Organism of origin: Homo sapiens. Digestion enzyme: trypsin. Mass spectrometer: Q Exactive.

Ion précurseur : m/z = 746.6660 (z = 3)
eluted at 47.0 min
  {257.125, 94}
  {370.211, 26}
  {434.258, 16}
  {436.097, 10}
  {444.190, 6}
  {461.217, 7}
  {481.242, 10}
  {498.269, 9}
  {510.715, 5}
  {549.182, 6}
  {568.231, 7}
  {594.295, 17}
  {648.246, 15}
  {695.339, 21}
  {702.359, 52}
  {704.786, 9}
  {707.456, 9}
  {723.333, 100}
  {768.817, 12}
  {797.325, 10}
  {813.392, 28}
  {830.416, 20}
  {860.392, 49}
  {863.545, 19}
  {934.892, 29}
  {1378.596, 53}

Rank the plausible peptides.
{"[TMTpro]-EC[Carbamidomethyl]EHC[Carbamidomethyl]DC[Carbamidomethyl]LQGFQLTH": "90%"}

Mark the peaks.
[(257.125, "y2"), (370.211, "y3"), (498.269, "y4"), (702.359, "y6"), (830.416, "y7"), (1378.596, "y11"), (434.258, "b1"), (594.295, "b2"), (723.333, "b3"), (860.392, "b4"), (510.715, "b5++"), (568.231, "b6++"), (648.246, "b7++"), (704.786, "b8++"), (768.817, "b9++"), (797.325, "b10++"), (934.892, "b12++"), (481.242, "y4-NH3"), (813.392, "y7-NH3"), (695.339, "a3"), (436.097, "C[Carbamidomethyl]DC[Carbamidomethyl] internal"), (461.217, "QGFQ internal"), (549.182, "C[Carbamidomethyl]DC[Carbamidomethyl]L internal")]

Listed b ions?
b1, b2, b3, b4, b5, b6, b7, b8, b9, b10 and b12.